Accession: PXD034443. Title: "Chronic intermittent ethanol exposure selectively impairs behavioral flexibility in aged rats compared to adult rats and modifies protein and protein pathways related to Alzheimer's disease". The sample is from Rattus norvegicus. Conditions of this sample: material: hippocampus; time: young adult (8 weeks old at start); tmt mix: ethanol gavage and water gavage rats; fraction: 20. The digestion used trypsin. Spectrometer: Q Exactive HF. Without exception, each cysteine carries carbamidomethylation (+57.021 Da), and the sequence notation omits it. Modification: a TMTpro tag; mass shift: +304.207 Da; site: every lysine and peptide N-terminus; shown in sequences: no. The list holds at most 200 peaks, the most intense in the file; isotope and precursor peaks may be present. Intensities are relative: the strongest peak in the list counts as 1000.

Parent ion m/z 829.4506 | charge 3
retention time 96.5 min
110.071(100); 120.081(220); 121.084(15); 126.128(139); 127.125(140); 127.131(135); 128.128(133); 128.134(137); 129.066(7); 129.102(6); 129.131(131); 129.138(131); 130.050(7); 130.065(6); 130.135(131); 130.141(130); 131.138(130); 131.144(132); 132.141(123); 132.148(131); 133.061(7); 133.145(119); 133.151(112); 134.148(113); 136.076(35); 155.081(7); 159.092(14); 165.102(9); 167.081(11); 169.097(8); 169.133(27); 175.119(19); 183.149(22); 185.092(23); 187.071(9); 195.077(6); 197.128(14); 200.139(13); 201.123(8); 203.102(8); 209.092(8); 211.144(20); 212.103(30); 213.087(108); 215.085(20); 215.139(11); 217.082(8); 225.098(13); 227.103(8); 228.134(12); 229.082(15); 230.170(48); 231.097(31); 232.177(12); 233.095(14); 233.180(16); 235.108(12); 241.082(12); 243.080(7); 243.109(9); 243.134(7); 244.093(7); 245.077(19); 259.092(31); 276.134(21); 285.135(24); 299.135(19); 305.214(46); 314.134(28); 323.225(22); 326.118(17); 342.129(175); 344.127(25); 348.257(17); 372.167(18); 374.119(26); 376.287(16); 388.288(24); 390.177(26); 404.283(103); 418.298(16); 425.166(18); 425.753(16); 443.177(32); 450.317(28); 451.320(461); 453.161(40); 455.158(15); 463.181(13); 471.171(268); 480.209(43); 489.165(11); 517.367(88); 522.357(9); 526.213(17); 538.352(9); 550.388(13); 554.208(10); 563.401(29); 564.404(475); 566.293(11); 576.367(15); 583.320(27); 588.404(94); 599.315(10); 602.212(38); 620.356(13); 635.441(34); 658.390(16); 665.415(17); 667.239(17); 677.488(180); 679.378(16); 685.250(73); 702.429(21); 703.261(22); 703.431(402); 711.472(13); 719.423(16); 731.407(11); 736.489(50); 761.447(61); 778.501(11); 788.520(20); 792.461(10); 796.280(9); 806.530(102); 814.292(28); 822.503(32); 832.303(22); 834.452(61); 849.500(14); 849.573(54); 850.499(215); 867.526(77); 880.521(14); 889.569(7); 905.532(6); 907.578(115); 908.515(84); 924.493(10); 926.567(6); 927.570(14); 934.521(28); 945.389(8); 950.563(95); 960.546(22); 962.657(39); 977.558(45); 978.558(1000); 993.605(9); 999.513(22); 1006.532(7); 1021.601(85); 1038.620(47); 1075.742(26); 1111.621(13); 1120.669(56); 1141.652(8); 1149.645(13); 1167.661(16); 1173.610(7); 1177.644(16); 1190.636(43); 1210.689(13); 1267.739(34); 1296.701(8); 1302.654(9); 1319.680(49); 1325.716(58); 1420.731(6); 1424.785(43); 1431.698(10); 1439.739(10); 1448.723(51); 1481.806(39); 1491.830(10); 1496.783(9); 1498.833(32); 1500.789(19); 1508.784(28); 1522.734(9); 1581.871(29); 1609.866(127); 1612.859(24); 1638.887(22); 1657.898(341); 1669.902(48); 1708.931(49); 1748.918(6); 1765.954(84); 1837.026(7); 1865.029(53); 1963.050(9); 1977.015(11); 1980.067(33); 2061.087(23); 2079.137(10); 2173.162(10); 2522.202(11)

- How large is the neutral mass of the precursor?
  2485.330 Da, found by subtracting 1.00728 from the m/z and multiplying the difference by 3.

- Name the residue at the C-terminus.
  K (lysine).

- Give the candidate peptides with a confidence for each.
  VLADFQPDEEMTEILK (prob. 99%)

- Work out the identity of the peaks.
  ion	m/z
immonium F	120.081
immonium F isotope	121.084
reporter ion	126.128
reporter ion	127.125
reporter ion	127.131
reporter ion	128.128
reporter ion	128.134
reporter ion	129.131
reporter ion	129.138
reporter ion	130.135
reporter ion	130.141
reporter ion	131.138
reporter ion	131.144
reporter ion	132.141
reporter ion	132.148
reporter ion	133.145
reporter ion	133.151
reporter ion	134.148
PD-CO internal	185.092
AD internal	187.071
TE-CO internal	203.102
PD internal	213.087
MT-H2O internal	215.085
EI-CO internal	215.139
DE-CO internal	217.082
TE internal	231.097
MT internal	233.095
EE-H2O internal	241.082
EI internal	243.134
DE internal	245.077
EE internal	259.092
FQ internal	276.134
intact tag	305.214
PDE internal	342.129
DEE internal	374.119
a1	376.287
b1	404.283
y1	451.320
PDEE internal	471.171
b2	517.367
y2	564.404
b3	588.404
PDEEM internal	602.212
y3	677.488
PDEEMT internal	703.261
b4	703.431
y4-H2O	788.520
y4	806.530
a5	822.503
b5	850.499
y5-H2O	889.569
y5	907.578
a6	950.563
b6-H2O	960.546
b6	978.558
y6-NH3	1021.601
y6	1038.620
y7-H2O	1149.645
y7	1167.661
b8-NH3	1173.610
b8	1190.636
y8	1296.701
b9-NH3	1302.654
b9	1319.680
a10	1420.731
b10-NH3	1431.698
b10	1448.723
y10	1508.784

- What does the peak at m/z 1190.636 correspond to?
  It is b8 at m/z 1190.636: the first 8 residues (VLADFQPD), charge 1+.

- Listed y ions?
  y1, y2, y3, y4, y5, y6, y7, y8 and y10.

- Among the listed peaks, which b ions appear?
  b1, b2, b3, b4, b5, b6, b8, b9 and b10.

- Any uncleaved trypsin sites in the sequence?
  No.